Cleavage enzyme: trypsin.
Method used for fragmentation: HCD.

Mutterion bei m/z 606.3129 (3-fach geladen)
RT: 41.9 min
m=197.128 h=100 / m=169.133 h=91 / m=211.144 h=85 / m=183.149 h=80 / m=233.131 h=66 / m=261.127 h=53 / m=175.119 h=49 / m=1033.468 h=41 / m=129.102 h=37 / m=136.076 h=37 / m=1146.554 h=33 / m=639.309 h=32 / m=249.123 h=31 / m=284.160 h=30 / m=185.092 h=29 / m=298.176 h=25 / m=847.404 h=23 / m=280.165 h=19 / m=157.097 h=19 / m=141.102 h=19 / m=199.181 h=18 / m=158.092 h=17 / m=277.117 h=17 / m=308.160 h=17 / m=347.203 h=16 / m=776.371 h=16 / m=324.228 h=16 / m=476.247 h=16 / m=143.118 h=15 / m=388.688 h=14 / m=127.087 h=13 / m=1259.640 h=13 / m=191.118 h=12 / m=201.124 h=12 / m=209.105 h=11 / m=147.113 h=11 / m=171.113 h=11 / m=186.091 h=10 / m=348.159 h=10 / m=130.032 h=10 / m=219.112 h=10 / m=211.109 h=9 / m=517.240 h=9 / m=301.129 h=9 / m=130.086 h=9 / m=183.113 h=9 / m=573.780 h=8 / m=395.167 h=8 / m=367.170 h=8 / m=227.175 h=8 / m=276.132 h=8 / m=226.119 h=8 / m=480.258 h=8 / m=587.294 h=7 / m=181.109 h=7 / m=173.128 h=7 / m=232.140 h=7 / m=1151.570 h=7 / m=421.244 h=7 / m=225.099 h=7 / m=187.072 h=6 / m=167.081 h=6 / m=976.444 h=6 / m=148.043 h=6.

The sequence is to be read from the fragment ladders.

For precursor m/z 606.3129 and charge 3+: neutral mass 1815.917 Da.

y ions, from the C-terminus, starting at water plus a proton (19.018):
y1 175.119: +156.101 = R
y3 347.203: +172.084 = possibly A + T
y4 476.247: +129.044 = E
y5 639.309: +163.062 = Y
y6 776.371: +137.062 = H
y7 847.404: +71.033 = A
y8 976.444: +129.040 = E
y9 1033.468: +57.024 = G
y10 1146.554: +113.086 = L/I
y11 1259.640: +113.086 = L/I
What remains between the final y ion and the whole peptide (MH+)? 557.28 = an open gap

b series | from N-terminus | start H+ (1.007):
b2 261.127: +260.120 = possibly L/I + M(+15.99), or P + Y
b3 348.159: +87.032 = S

Given the precursor mass, the b ion at 348.159 and the y ion at 1259.640 break bonds that are 210.13 apart: possibly L/I + P

Partial sequence: [260.120 Da]S[210.13 Da]LLGEAHYE[172.084 Da]R. Any L could be I.

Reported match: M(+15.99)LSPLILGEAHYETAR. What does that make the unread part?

260.120: M(+15.99)L, 260.119 by calculation
210.13: PL, 210.137 by calculation
172.084: TA, 172.085 by calculation
Its calculated mass is 1815.919 Da, and the precursor gives 1815.917.

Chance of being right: 99%
Annotation: b2-CH4SO at 197.128; a2 at 233.131; b2 at 261.127; y1 at 175.119; y9 at 1033.468; imm. Y at 136.076; y10 at 1146.554; y5 at 639.309; b3-CH4SO at 284.160; internal LSP at 298.176; y7 at 847.404; internal LSP-H2O at 280.165; y1-NH3 at 158.092; y3 at 347.203; y6 at 776.371; internal PLI at 324.228; y4 at 476.247; y6++ at 388.688; y11 at 1259.640; b3 at 348.159; y9++ at 517.240; y10++ at 573.780; internal GEAH at 395.167; y8 at 976.444